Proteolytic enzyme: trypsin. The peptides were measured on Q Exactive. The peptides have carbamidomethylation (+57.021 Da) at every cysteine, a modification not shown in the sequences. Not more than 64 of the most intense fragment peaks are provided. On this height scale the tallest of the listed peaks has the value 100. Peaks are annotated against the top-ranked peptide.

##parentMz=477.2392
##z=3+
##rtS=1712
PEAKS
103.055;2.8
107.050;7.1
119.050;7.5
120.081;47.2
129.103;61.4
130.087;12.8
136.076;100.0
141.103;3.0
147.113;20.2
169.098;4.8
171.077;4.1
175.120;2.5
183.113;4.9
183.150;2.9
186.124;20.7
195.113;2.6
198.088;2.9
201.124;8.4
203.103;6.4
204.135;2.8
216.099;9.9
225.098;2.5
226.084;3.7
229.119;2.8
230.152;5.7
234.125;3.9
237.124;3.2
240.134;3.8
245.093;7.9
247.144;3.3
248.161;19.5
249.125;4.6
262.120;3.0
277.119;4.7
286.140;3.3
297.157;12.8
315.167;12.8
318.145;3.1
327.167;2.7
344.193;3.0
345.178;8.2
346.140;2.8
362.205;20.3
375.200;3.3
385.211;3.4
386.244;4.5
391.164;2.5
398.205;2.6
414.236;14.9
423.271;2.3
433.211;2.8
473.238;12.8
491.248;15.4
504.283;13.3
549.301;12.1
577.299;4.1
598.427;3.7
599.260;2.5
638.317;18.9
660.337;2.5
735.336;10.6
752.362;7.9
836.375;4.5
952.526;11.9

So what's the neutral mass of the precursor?
A neutral mass of 1428.696 Da follows from (m/z − 1.00728) × 3.

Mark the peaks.
147.11 -> y1 | 248.16 -> y2 | 362.21 -> y3 | 491.25 -> y4 | 638.32 -> y5 | 752.36 -> y6 | 186.12 -> b2 | 315.17 -> b3 | 414.24 -> b4 | 577.30 -> b5 | 129.10 -> y1-H2O | 130.09 -> y1-NH3 | 230.15 -> y2-H2O | 344.19 -> y3-H2O | 345.18 -> y3-NH3 | 473.24 -> y4-H2O | 237.12 -> y4-H2O++ | 735.34 -> y6-NH3 | 836.38 -> y7-NH3 | 169.10 -> b2-NH3 | 297.16 -> b3-H2O | 660.34 -> b6-H2O | 386.24 -> a4 | 549.30 -> a5 | 198.09 -> int. TN-H2O | 201.12 -> int. EV-CO | 216.10 -> int. TN | 229.12 -> int. EV | 234.13 -> int. NF-CO | 249.13 -> int. FE-CO | 262.12 -> int. NF | 277.12 -> int. FE | 391.16 -> int. NFE | 120.08 -> Imm-F | 136.08 -> Imm-Y

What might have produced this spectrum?
GKEVYTNFENTK (very high)